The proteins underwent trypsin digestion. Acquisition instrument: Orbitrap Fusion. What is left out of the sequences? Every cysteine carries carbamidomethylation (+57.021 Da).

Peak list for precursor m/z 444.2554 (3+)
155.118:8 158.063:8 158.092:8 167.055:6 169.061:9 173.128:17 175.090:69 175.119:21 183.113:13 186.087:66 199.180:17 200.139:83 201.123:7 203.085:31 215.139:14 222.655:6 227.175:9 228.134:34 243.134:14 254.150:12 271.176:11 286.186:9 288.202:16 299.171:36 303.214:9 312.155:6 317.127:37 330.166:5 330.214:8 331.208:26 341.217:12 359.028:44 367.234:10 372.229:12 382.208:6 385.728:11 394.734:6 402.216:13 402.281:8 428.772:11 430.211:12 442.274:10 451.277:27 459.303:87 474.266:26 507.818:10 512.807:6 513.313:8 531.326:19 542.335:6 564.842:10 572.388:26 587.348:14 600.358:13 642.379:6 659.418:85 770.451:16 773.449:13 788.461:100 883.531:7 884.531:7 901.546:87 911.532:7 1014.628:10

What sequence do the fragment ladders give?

The precursor sits at m/z 444.2554 with charge 3+, so the neutral mass is 1329.744 Da.

Reading from the C-terminal end, the y series starts at water plus a proton (19.018):
y2 303.214: +284.196 = a gap that may be K + R (this step gives no order)
y3 402.281: +99.067 = V
y4 459.303: +57.022 = G
y5 572.388: +113.085 = L/I
y6 659.418: +87.030 = S
y7 788.461: +129.043 = E
y8 901.546: +113.085 = L/I
y9 1014.628: +113.082 = L/I
From the last y ion up to MH+: 316.12 = a gap that may be C(+57.02) + R (this step gives no order)

b ions read from the N-terminal end; the starting point is a proton (1.007):
b2 203.085: +202.078 = a gap that may be A + M, or D + S, or T + T (this step gives no order)
b3 317.127: +114.042 = N
b4 430.211: +113.084 = L/I

Combined: {202.078}NLLESLGV{284.196}. These steps give only the mass of each gap. L = Leu or Ile.

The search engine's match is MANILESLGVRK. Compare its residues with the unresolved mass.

MA accounts for the 202.078 gap (calc. 202.078).
RK accounts for the 284.196 gap (calc. 284.196).
Calculated mass 1329.744 Da; observed 1329.744 Da.

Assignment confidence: very high, 99%
Peaks accounted for:
m/z 158.092: int(AN-CO)
m/z 173.128: int(SL-CO)
m/z 175.090: a2
m/z 183.113: int(SL-H2O)
m/z 186.087: int(AN)
m/z 199.180: int(IL-CO)
m/z 200.139: int(NI-CO)
m/z 201.123: int(SL)
m/z 203.085: b2
m/z 215.139: int(LE-CO)
m/z 227.175: int(IL)
m/z 228.134: int(NI)
m/z 243.134: int(LE)
m/z 286.186: y2-NH3
m/z 299.171: int(ANI)
m/z 303.214: y2
m/z 312.155: int(LES-H2O)
m/z 317.127: b3
m/z 330.166: int(LES)
m/z 330.214: y6²⁺
m/z 341.217: int(NIL)
m/z 385.728: y7-H2O²⁺
m/z 394.734: y7²⁺
m/z 402.216: a4
m/z 402.281: y3
m/z 430.211: b4
m/z 442.274: y4-NH3
m/z 451.277: y8²⁺
m/z 459.303: y4
m/z 507.818: y9²⁺
m/z 564.842: y10²⁺
m/z 572.388: y5
m/z 600.358: y11²⁺
m/z 659.418: y6
m/z 770.451: y7-H2O
m/z 788.461: y7
m/z 883.531: y8-H2O
m/z 884.531: y8-H2O M+1
m/z 901.546: y8
m/z 1014.628: y9